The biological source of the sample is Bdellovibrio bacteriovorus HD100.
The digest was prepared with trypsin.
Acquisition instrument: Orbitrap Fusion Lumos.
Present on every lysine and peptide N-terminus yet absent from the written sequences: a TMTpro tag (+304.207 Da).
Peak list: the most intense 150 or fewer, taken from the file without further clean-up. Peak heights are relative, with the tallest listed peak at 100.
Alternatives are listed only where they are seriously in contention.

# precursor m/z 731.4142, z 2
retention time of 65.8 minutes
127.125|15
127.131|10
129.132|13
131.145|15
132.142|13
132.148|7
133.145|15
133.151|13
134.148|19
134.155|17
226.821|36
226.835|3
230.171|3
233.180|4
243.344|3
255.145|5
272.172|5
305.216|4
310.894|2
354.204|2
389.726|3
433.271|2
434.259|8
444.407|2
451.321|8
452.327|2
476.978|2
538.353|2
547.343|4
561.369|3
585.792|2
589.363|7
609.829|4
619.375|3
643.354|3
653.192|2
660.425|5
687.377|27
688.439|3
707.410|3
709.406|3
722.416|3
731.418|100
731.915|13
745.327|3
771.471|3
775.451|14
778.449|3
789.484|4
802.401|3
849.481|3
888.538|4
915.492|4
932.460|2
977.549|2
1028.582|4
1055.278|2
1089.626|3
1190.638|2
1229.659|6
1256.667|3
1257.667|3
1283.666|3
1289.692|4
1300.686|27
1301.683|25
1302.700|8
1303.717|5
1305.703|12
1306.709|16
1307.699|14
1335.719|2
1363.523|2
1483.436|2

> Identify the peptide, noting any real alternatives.
- EILDLSNTPR (near certain)

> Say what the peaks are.
mz,ion
127.125,reporter
127.131,reporter
129.132,reporter
131.145,reporter
132.142,reporter
132.148,reporter
133.145,reporter
133.151,reporter
134.148,reporter
134.155,reporter
255.145,y2-NH3+
272.172,y2+
305.216,intact tag
434.259,b1+
547.343,b2+
660.425,b3+
687.377,y6+
722.416,p-H2O++
731.418,p++
731.915,p++ iso1
775.451,b4+
802.401,y7+
888.538,b5+
915.492,y8+
1028.582,y9+
1089.626,b7+
1190.638,b8+